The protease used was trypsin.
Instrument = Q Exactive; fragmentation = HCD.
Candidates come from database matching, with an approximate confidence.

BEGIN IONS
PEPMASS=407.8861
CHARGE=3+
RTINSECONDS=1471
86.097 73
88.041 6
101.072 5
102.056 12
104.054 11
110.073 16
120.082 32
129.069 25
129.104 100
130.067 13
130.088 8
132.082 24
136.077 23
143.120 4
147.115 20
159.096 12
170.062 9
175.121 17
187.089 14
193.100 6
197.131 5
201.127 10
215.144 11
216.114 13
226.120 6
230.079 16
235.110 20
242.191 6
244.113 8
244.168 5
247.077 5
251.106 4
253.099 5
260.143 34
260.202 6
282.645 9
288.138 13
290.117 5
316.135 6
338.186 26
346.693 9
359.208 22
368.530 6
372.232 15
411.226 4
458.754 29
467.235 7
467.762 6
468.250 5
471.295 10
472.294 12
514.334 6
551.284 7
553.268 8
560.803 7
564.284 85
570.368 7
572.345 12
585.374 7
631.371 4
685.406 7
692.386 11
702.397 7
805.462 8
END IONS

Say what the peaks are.
- y1, 175.121
- y2, 338.186
- y3, 467.235
- y4, 564.284
- y4(2+), 282.645
- y5, 692.386
- y5(2+), 346.693
- y6, 805.462
- y7(2+), 467.762
- y8(2+), 560.803
- b2, 288.138
- y7-18(2+), 458.754
- a2, 260.143
- immonium L/I, 86.097
- immonium E, 102.056
- immonium Y, 136.077
- immonium W, 159.096

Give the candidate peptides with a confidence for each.
- TWELKPEYR: confident, 99%

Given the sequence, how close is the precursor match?
Error +14.3 ppm vs. calculated m/z 407.8803.

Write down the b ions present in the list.
b2.

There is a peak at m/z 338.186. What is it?
That's y2 at m/z 338.186, in other words the last 2 residues (YR), charge 1+.